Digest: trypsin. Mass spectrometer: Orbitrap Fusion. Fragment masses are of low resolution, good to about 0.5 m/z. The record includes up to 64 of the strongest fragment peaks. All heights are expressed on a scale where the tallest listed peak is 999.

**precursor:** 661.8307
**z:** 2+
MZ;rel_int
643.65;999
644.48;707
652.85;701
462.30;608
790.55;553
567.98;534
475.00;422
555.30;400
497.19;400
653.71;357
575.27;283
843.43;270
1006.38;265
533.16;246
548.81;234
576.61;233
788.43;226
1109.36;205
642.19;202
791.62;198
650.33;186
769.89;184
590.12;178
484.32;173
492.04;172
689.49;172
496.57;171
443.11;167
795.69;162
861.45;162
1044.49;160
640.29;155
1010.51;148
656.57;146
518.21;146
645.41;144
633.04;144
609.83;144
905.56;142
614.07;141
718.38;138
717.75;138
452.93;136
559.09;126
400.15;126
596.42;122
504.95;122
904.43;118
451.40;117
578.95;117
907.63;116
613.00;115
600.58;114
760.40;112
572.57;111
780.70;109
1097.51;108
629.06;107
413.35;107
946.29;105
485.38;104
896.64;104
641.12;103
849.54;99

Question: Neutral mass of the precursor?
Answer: Multiplying (m/z − 1.00728) by 2 gives a neutral mass of 1321.647 Da.

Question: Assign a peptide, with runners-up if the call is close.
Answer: STQSETNLSLSR
Assignment confidence: 0.99

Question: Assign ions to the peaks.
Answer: 462.30: y4; 575.27: y5; 689.49: y6; 790.55: y7; 1006.38: y9; 567.98: y10^2; 533.16: b5; 861.45: b8; 843.43: b8-18; 1044.49: b10-17; 652.85: prec-18^2; 791.62: y7+i